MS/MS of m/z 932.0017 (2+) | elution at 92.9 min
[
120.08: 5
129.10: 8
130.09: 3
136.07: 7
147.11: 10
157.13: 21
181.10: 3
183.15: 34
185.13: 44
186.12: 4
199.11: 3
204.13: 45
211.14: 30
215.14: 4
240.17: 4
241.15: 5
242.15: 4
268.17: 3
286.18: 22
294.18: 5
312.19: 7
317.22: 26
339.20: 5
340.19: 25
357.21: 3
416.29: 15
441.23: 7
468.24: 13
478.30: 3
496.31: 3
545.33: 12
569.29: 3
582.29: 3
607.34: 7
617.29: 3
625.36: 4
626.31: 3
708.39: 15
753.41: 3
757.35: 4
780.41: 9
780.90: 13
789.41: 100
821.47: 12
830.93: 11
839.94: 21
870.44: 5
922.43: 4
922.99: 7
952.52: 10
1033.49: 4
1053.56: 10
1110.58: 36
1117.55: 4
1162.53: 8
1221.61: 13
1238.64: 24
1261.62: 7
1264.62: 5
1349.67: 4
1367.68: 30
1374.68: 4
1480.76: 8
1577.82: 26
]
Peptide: ALTPLEQGTMLYEVIGK
Confidence: 99%
Modifications: none
Theoretical neutral mass: 1861.9859 Da
Explained intensity: 90%
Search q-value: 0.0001
Measured neutral mass: 1861.989 Da
Annotation:
147.11: y1
204.13: y2
317.22: y3
416.29: y4
545.33: y5
708.39: y6
821.47: y7
952.52: y8
1053.56: y9
1110.58: y10
1238.64: y11
1367.68: y12
1480.76: y13
1577.82: y14
789.41: y14++
839.94: y15++
185.13: b2
286.18: b3
496.31: b5
625.36: b6
753.41: b7
129.10: y1-H2O
130.09: y1-NH3
186.12: y2-H2O
468.24: y8-NH3++
1221.61: y11-NH3
1349.67: y12-H2O
780.41: y14-H2O++
780.90: y14-NH3++
830.93: y15-H2O++
268.17: b3-H2O
478.30: b5-H2O
607.34: b6-H2O
157.13: a2
922.99: parent-H2O++
181.10: internal TP-H2O
183.15: internal PL-CO
199.11: internal TP
211.14: internal PL
215.14: internal LT
294.18: internal LTP-H2O
312.19: internal LTP
340.19: internal PLE
441.23: internal TPLE
626.31: internal PLEQGT
136.07: imm. Y

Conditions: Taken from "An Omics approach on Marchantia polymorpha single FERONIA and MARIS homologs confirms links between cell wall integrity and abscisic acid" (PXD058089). The sample was sourced from Marchantia polymorpha. Conditions of this sample: run type: fraction series; material: thallus with rhizoids; pooled conditions: Tak-1, Tak-2, Mpfer-1, Mpmri-1; extract: strong cation exchange fractionation; fraction: SCX fraction 5. Enzyme: trypsin. The spectra come from Q Exactive Plus, and fragmentation was by HCD.